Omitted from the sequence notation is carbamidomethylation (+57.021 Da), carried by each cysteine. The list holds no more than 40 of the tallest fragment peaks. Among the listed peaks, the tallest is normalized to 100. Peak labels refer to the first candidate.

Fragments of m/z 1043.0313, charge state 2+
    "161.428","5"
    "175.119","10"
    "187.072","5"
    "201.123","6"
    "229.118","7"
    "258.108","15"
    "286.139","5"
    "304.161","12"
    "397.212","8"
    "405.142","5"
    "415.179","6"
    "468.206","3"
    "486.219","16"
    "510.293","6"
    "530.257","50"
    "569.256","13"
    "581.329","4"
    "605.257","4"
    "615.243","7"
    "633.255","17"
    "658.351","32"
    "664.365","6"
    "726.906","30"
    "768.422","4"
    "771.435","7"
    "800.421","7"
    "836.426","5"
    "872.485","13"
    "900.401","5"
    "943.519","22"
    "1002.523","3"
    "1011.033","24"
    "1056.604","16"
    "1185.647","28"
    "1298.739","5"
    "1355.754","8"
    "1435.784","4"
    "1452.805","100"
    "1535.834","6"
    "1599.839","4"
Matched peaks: y1 +R at 175.119, y2 +E at 304.161, y4 +PE at 530.257, y5 +K at 658.351, y6 +I at 771.435, y7 +T at 872.485, y8 +A at 943.519, y9 +I at 1056.604, y10 +E at 1185.647, y11 +I at 1298.739, y12 +G at 1355.754, y13 +P at 1452.805, y13 2+ at 726.906, y14 +M(ox) at 1599.839, y14 2+ at 800.421, b2 +DL at 229.118, b3 +G at 286.139, b4 +E at 415.179, b5 +A at 486.219, b6 +M(ox) at 633.255, y13-NH3 at 1435.784, y14-CH4SO at 1535.834, y14-CH4SO 2+ at 768.422, b5-H2O at 468.206, b6-CH4SO at 569.256, b6-H2O at 615.243, a2 at 201.123, a6 at 605.257, prec-CH4SO 2+ at 1011.033, internal GE at 187.072, internal GEA at 258.108, internal GEAM(ox) at 405.142, internal PGIEI at 510.293, internal PGIEIA at 581.329
Proposed sequence: DLGEAM(ox)PGIEIATIKPEER (low) or DLGEAM(ox)PGLEIATIKPEER (low)
I/L variants: identical fragment masses.

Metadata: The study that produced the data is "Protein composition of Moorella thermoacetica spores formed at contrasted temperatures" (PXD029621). The specimen is from Moorella thermoacetica ATCC 39073. Sample details: strain: ATCC 39073; material: spores; treatment: sporulation at 55 °C; medium: meat liver agar; extract: total spore protein extract. For digestion, trypsin was used. The spectra come from Exactive Plus, and fragmentation was by HCD.